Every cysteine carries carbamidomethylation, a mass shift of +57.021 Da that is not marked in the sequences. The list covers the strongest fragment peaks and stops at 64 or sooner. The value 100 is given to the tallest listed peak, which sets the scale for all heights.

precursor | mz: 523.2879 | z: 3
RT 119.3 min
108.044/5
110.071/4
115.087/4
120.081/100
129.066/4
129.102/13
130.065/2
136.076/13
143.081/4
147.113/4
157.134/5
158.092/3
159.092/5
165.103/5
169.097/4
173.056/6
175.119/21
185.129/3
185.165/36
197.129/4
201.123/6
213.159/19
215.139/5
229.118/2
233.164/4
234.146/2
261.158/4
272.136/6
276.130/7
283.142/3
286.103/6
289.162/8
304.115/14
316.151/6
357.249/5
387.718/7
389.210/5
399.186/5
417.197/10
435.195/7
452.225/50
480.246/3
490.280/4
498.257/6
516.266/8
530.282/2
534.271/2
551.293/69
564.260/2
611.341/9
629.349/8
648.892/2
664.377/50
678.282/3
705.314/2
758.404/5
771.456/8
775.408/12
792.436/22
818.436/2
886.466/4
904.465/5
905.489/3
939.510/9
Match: VLTSDLFQIVYNR (prob. 0.99)
Mods: none | Molecular formula: C72H114N18O21 | Calculated mass: 1566.8406 Da | Precursor error: +0.8 ppm | Share of listed intensity explained: 80% | Protein match: Dynein heavy chain, cytoplasmic (NEMVEDRAFT_v1g241316, A7RXA1)
Interpreted peaks: 120.081: immonium F | 136.076: immonium Y | 158.092: y1-17 | 175.119: y1 | 185.165: a2 | 197.129: internal LT-18 | 201.123: internal DL-28 | 213.159: b2 | 215.139: internal LT | 229.118: internal DL | 233.164: internal LF-28 | 261.158: internal LF | 272.136: y2-17 | 286.103: internal TSD-18 | 289.162: y2 | 304.115: internal TSD | 316.151: internal SDL | 417.197: internal LTSD | 435.195: y3-17 | 452.225: y3 | 498.257: b5-18 | 516.266: b5 | 534.271: y4-17 | 551.293: y4 | 611.341: b6-18 | 629.349: b6 | 664.377: y5 | 758.404: b7-18 | 775.408: y6-17 | 792.436: y6 | 886.466: b8-18 | 939.510: y7

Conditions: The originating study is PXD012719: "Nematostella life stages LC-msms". The sample under study is from Nematostella vectensis. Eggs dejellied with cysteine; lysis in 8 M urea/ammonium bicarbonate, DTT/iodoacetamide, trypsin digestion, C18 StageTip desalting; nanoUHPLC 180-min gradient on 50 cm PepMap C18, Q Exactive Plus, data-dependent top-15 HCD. Protein cleavage by trypsin. Fragmentation was done with HCD.